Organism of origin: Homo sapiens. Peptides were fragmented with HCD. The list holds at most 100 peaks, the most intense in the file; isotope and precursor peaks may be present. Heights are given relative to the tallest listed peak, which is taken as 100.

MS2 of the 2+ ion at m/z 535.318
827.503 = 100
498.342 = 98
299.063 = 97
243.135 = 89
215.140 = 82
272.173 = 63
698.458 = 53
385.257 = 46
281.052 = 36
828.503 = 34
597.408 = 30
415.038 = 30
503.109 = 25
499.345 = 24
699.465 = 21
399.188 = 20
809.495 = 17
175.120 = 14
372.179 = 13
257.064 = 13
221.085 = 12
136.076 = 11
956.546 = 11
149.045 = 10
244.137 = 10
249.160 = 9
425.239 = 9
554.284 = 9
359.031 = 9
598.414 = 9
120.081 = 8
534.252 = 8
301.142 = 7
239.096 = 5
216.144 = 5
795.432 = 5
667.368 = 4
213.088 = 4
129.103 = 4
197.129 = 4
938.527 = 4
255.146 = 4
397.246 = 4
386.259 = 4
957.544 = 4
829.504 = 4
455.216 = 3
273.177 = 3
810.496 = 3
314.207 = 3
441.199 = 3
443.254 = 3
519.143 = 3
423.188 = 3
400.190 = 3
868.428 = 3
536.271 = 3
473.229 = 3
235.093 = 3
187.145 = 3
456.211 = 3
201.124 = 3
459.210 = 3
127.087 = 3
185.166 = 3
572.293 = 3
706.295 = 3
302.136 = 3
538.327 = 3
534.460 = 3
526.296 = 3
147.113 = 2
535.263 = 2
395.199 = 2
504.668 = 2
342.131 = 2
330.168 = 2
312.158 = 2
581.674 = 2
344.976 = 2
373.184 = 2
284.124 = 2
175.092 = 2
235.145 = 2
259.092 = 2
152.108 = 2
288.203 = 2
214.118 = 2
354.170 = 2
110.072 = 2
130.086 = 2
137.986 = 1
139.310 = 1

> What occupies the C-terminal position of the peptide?
Arginine, symbol R.

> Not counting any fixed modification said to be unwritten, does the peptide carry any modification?
None to report.

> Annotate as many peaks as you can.
175.12 y1 +R, 272.17 y2 +P, 385.26 y3 +I, 498.34 y4 +L, 597.41 y5 +V, 698.46 y6 +T, 827.50 y7 +E, 956.55 y8 +E, 243.14 b2 +LE, 372.18 b3 +E, 473.23 b4 +T, 572.29 b5 +V, 255.15 y2-NH3, 809.50 y7-H2O, 938.53 y8-H2O, 354.17 b3-H2O, 455.22 b4-H2O, 554.28 b5-H2O, 667.37 b6-H2O, 215.14 a2, 201.12 internal TV, 259.09 internal EE, 312.16 internal ETV-H2O, 314.21 internal TVL, 330.17 internal ETV, 443.25 internal ETVL, 459.21 internal EETV, 216.14 a2 isotope, 244.14 b2 isotope, 273.18 y2 isotope, 373.18 b3 isotope, 386.26 y3 isotope, 499.35 y4 isotope, 598.41 y5 isotope, 699.47 y6 isotope, 810.50 y7-H2O isotope, 828.50 y7 isotope, 829.50 y7 2nd isotope, 957.54 y8 isotope

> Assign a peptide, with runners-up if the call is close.
LEETVLIPR (confidence 0.99)

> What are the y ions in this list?
y1, y2, y3, y4, y5, y6, y7 and y8.

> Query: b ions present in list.
b2, b3, b4 and b5.

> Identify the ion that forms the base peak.
Identity of m/z 827.503: y7 - the last 7 residues (ETVLIPR), charge 1+.